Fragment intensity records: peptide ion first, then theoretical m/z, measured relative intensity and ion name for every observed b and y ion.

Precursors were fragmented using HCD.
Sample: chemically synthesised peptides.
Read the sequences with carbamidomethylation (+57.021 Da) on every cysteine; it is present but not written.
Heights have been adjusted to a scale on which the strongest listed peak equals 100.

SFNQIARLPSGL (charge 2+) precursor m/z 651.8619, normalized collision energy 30
BEGIN PEAKS
132.102, 5 y1;
189.123, 8 y2;
235.108, 25 b2;
276.155, 5 y3;
349.151, 12 b3;
373.208, 55 y4;
409.219, 4 b7 2+;
477.209, 22 b4;
486.292, 14 y5;
514.288, 3 b9 2+;
534.812, 2 y10 2+;
586.315, 3 b11 2+;
590.293, 6 b5;
642.393, 27 y6;
713.430, 100 y7;
817.432, 23 b7;
826.515, 67 y8;
930.516, 37 b8;
954.573, 27 y9;
1068.616, 21 y10;
1114.600, 2 b10
END PEAKS

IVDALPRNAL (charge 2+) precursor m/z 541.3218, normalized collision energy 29
BEGIN PEAKS
132.102, 12 y1;
203.139, 2 y2;
213.160, 92 b2;
328.187, 17 b3;
399.224, 21 b4;
440.256, 8 b8 2+;
475.775, 8 b9 2+;
484.780, 2 y9 2+;
512.308, 4 b5;
570.336, 73 y5;
683.420, 17 y6;
754.457, 23 y7;
869.484, 100 y8;
879.505, 4 b8;
950.542, 4 b9;
968.552, 12 y9
END PEAKS

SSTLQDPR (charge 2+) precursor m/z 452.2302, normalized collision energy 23
BEGIN PEAKS
175.071, 13 b2;
272.172, 100 y2;
276.119, 9 b3;
314.674, 3 y5 2+;
365.198, 18 y6 2+;
387.199, 10 y3;
389.203, 7 b4;
408.714, 4 y7 2+;
515.257, 42 y4;
517.262, 3 b5;
628.341, 24 y5;
632.289, 14 b6;
729.389, 26 y6;
816.421, 1 y7
END PEAKS

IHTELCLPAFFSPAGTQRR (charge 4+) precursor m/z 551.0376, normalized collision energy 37
BEGIN PEAKS
175.119, 15 y1;
251.150, 20 b2;
352.198, 6 b3;
377.681, 2 b6 2+;
393.222, 17 y7 2+;
436.738, 17 y8 2+;
445.570, 5 y12 3+;
481.241, 20 b4;
510.273, 21 y9 2+;
583.807, 58 y10 2+;
594.325, 18 b5;
617.348, 2 y5;
619.325, 48 y11 2+;
665.337, 2 b11 2+;
667.852, 100 y12 2+;
688.385, 2 y6;
724.394, 3 y13 2+;
754.355, 24 b6;
757.379, 2 b13 2+;
785.438, 8 y7;
867.439, 7 b7;
872.470, 6 y8;
1019.538, 2 y9;
1166.607, 2 y10
END PEAKS

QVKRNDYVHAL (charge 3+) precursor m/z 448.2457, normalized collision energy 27
BEGIN PEAKS
132.102, 58 y1;
203.139, 89 y2;
340.198, 25 y3;
494.254, 31 y8 2+;
502.270, 25 b8 2+;
558.301, 81 y9 2+;
570.799, 100 b9 2+;
602.330, 25 y5;
606.318, 50 b10 2+;
607.836, 25 y10 2+
END PEAKS

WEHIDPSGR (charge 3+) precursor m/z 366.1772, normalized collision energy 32
BEGIN PEAKS
175.119, 9 y1;
208.616, 11 y4 2+;
232.140, 7 y2;
319.172, 22 y3;
391.201, 3 y7 2+;
416.225, 100 y4;
453.188, 6 b3;
531.252, 10 y5;
644.336, 7 y6
END PEAKS

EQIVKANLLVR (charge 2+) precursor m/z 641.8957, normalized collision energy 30
BEGIN PEAKS
175.119, 19 y1;
258.108, 74 b2;
274.187, 5 y2;
371.193, 43 b3;
387.271, 6 y3;
407.269, 16 y7 2+;
456.803, 11 y8 2+;
470.261, 7 b4;
500.355, 5 y4;
513.345, 29 y9 2+;
577.374, 13 y10 2+;
614.398, 22 y5;
669.393, 3 b6;
685.436, 81 y6;
813.531, 100 y7;
912.599, 88 y8;
1009.604, 1 b9;
1025.683, 43 y9;
1108.672, 1 b10
END PEAKS

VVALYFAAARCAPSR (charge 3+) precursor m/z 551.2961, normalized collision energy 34
BEGIN PEAKS
175.119, 5 y1;
199.144, 19 b2;
270.181, 10 b3;
359.204, 2 y3;
430.241, 1 y4;
444.727, 2 y8 2+;
480.246, 5 y9 2+;
553.780, 14 y10 2+;
590.271, 2 y5;
635.311, 32 y11 2+;
691.854, 21 y12 2+;
727.372, 100 y13 2+;
776.906, 10 y14 2+
END PEAKS

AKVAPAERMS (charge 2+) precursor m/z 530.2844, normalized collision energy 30
BEGIN PEAKS
106.050, 1 y1;
200.139, 40 b2;
299.208, 27 b3;
345.666, 8 y6 2+;
370.245, 22 b4;
393.191, 2 y3;
477.763, 2 b9 2+;
494.766, 12 y9 2+;
593.271, 3 y5;
690.324, 100 y6;
761.361, 72 y7;
860.429, 74 y8
END PEAKS

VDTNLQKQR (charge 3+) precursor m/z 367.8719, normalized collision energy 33
BEGIN PEAKS
175.119, 80 y1;
215.103, 7 b2;
280.169, 3 y4 2+;
303.178, 44 y2;
336.711, 15 y5 2+;
393.733, 19 y6 2+;
431.272, 70 y3;
444.257, 13 y7 2+;
501.770, 19 y8 2+;
559.331, 100 y4;
672.415, 73 y5;
786.458, 45 y6
END PEAKS

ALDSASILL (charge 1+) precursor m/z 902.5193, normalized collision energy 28
BEGIN PEAKS
185.128, 12 b2;
245.186, 22 y2;
300.155, 30 b3;
387.187, 33 b4;
445.302, 3 y4;
458.225, 49 b5;
516.339, 3 y5;
545.257, 100 b6;
658.341, 62 b7;
771.425, 28 b8
END PEAKS

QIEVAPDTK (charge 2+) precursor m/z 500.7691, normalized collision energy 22
BEGIN PEAKS
147.113, 2 y1;
242.150, 19 b2;
248.160, 40 y2;
266.142, 1 y5 2+;
363.187, 3 y3;
371.193, 16 b3;
380.198, 6 y7 2+;
460.240, 67 y4;
470.261, 5 b4;
531.277, 100 y5;
541.298, 6 b5;
630.346, 33 y6;
753.378, 4 b7;
759.388, 61 y7;
872.472, 1 y8
END PEAKS